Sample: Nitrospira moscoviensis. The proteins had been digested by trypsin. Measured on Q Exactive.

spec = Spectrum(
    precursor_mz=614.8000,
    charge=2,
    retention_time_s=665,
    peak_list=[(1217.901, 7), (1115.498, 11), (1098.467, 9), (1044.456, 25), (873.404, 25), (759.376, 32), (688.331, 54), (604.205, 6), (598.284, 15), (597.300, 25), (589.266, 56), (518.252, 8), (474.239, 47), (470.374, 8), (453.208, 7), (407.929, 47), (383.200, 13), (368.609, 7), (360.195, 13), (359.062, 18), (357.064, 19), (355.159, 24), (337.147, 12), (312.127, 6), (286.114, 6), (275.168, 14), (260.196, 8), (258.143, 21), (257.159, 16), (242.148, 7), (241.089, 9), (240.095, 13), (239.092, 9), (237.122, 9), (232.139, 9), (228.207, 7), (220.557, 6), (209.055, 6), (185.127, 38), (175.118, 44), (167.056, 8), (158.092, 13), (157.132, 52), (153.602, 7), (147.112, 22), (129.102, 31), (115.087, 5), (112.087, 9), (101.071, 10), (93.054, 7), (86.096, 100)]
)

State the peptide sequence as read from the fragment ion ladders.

A neutral mass of 1227.585 Da follows from the precursor at m/z 614.8000 with charge 2+.

The y ladder begins at 19.018 (water plus a proton) and is read from the C-terminus:
y1 175.118: +156.100 = R
y3 360.195: +185.077 = possibly A + N, or G + Q
y4 474.239: +114.044 = N
y5 589.266: +115.027 = D
y6 688.331: +99.065 = V
y7 759.376: +71.045 = A
y8 873.404: +114.028 = N
y? 1115.498: +242.094 = possibly N + Q
Beyond the last y ion, up to the whole peptide (MH+): 113.09 = L/I

b series, read from the N-terminus, starting from a proton (1.007):
b2 185.127: +184.120 = possibly A + L/I
b3 242.148: +57.021 = G

From b 185.127, y 1115.498 and the neutral mass: 71.03 = A
From b 242.148, y 873.404 and the neutral mass: 114.05 = N

Combined: LAGNNAVDN<185.077>R. These steps give only the mass of each gap. L = Leu or Ile.

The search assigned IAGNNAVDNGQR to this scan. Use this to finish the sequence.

- GQ: calculated 185.080, observed 185.077
Total: 1227.596 Da calculated, 1227.585 Da from the precursor.

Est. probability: 99%
Annotated peaks: imm L/I 86.096; imm Q 101.071; imm R-17 112.087; a2 157.132; y1-17 158.092; y1 175.118; b2 185.127; b3 242.148; int. GNN 286.114; y3 360.195; b5-17 453.208; y4 474.239; y5 589.266; y6 688.331; y7 759.376; y8 873.404; y11-17 1098.467; y11 1115.498